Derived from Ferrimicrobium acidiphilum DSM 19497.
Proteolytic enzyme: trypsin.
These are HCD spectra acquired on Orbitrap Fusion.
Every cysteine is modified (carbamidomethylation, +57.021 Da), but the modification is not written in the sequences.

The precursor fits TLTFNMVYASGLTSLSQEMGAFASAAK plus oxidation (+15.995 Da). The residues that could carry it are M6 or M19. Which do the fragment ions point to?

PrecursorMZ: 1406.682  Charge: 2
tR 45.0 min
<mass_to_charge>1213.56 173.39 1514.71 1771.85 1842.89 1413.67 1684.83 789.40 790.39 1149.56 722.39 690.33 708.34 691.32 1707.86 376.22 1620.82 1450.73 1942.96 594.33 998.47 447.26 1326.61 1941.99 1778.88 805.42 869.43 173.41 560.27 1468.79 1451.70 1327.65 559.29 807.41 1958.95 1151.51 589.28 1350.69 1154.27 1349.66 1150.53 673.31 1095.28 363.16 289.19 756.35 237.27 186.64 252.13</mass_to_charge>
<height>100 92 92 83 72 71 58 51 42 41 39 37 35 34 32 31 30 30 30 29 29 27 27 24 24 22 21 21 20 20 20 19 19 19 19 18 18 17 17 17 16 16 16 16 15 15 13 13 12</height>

M19 is the modified position, so the peptide reads TLTFNMVYASGLTSLSQEM[Oxidation]GAFASAAK. A fit to y12 at 1213.56, y15 at 1514.71 and y18 at 1771.85 is obtained with M19 and not with M6.

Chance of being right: 99%
Interpreted peaks: 289.19 = y3 +AAK, 376.22 = y4 +S, 447.26 = y5 +A, 594.33 = y6 +F, 722.39 = y8 +GA, 869.43 = y9 +M[Oxidation], 998.47 = y10 +E, 1213.56 = y12 +SQ, 1413.67 = y14 +SL, 1514.71 = y15 +T, 1684.83 = y17 +GL, 1771.85 = y18 +S, 1842.89 = y19 +A, 708.34 = b6, 807.41 = b7 +V, 805.42 = y9-64, 1149.56 = y12-64, 1450.73 = y15-64, 1707.86 = y18-64, 559.29 = b5-18, 560.27 = b5-17, 690.33 = b6-18, 691.32 = b6-17, 789.40 = b7-18, 790.39 = b7-17